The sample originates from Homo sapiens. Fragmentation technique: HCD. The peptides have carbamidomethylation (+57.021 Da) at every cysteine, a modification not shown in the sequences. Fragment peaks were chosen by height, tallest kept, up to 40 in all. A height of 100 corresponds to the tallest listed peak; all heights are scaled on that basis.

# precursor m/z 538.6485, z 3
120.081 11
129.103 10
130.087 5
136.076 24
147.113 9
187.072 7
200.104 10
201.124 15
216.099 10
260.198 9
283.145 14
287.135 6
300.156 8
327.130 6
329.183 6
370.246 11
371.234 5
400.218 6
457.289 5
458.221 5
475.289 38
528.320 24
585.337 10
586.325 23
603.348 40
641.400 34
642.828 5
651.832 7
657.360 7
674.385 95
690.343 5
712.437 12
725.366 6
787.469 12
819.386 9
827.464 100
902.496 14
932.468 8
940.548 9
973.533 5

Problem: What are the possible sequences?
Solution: KIQSALADIAQSQLK
Posterior probability: 99%
Lower-ranked matches: none found

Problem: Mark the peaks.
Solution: 827.464 -> b8, 674.385 -> y6, 603.348 -> y5, 475.289 -> y4, 641.400 -> b6, 528.320 -> b5, 586.325 -> y5-NH3, 902.496 -> y8, 712.437 -> b7, 787.469 -> y7, 370.246 -> b3, 585.337 -> y5-H2O, 216.099 -> internal-QS, 129.103 -> y1-H2O, 200.104 -> internal-AQ, 260.198 -> y2, 940.548 -> b9, 147.113 -> y1, 300.156 -> internal-LAD, 187.072 -> internal-AD, 657.360 -> y6-NH3, 400.218 -> internal-IQSA, 329.183 -> y6-NH3(2+), 287.135 -> internal-QSA, 130.087 -> y1-NH3, 973.533 -> y9, 371.234 -> y3-NH3